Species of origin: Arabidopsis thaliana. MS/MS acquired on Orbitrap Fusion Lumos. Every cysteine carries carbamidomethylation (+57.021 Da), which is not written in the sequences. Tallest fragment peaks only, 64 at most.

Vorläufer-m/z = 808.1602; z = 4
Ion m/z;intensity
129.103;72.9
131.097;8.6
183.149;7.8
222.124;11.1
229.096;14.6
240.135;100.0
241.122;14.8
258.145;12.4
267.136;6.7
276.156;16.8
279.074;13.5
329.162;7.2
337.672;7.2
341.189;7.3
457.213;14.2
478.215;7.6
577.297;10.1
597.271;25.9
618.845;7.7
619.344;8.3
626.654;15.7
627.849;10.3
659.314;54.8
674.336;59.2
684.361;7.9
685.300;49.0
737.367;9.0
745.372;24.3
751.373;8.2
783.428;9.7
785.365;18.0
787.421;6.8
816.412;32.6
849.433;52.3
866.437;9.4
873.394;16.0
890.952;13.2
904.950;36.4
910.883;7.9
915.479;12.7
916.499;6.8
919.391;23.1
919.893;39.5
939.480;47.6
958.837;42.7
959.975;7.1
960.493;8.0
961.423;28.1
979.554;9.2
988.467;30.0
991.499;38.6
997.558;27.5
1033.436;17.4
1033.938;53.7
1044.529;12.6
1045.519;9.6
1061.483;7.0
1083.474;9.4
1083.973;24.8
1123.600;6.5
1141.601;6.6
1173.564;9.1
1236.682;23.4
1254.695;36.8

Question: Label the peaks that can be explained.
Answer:
276.156	y2
478.215	y4
674.336	y6
337.672	y6++
745.372	y7
816.412	y8
915.479	y9
1044.529	y10
1173.564	y11
751.373	y14++
849.433	y16++
988.467	y18++
659.314	y18+++
991.499	y27+++
258.145	b2
684.361	b6
1141.601	b10
1254.695	b11
627.849	b11++
129.103	y1-H2O
329.162	y6-NH3++
890.952	y17-H3PO4++
939.480	y18-H3PO4++
240.135	b2-H2O
1123.600	b10-H2O
1236.682	b11-H2O
618.845	b11-H2O++
279.074	internal-PT(+79.97)
619.344	b11-H2O++ 13C
1045.519	y10 13C

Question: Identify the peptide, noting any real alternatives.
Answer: EKPITDKEVTIPT(+79.97)PVAEKEEVAAPVSDEK (prob. 99%)

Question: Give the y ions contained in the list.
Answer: y2, y4, y6, y7, y8, y9, y10, y11, y14, y16, y18 and y27.

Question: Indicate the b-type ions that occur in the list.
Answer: b2, b6, b10 and b11.

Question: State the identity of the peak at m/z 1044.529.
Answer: m/z 1044.529 is identified as y10, representing the last 10 residues (EVAAPVSDEK), charge 1+.